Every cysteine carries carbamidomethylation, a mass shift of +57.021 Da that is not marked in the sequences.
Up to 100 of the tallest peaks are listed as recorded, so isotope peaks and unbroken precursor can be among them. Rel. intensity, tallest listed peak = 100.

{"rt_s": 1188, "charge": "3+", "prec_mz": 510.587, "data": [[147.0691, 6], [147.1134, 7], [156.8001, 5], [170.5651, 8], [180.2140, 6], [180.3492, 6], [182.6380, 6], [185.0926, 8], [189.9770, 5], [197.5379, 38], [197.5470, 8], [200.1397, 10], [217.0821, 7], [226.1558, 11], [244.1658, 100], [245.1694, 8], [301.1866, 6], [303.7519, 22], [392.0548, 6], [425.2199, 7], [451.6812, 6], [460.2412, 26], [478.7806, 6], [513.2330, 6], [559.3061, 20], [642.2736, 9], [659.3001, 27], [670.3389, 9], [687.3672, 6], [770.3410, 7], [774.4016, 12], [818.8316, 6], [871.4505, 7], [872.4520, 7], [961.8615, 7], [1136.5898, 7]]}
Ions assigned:
147.11 y1 +K
244.17 y2 +P
460.24 y4 +SE
559.31 y5 +V
687.37 y6 +Q
774.40 y7 +S
871.45 y8 +P
200.14 b2 +KA
301.19 b3 +T
659.30 b6 +DNE
226.16 y2-H2O
670.34 y6-NH3
513.23 b5-NH3
642.27 b6-NH3
185.09 int(PS)
217.08 int(TD)
245.17 y2 iso1
872.45 y8 iso1
Best hit: KATDNEPSQVSEPK
Probability correct: 0.99
Other candidates: n/a
Mods: none; Explained intensity: 64%; Cleavages seen: 9 of 13; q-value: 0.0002; Residues whose order the peaks leave open: K1-A2, D4-E6, S11-E12

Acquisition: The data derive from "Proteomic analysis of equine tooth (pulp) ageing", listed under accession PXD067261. The sample was obtained from Equus caballus. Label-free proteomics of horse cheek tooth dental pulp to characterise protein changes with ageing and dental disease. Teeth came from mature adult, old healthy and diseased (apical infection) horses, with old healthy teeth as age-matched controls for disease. Conditions of this sample: material: dental pulp of cheek tooth; extract: guanidine hydrochloride extract. Protease for the digest: trypsin. For these measurements the instrument was Q Exactive HF.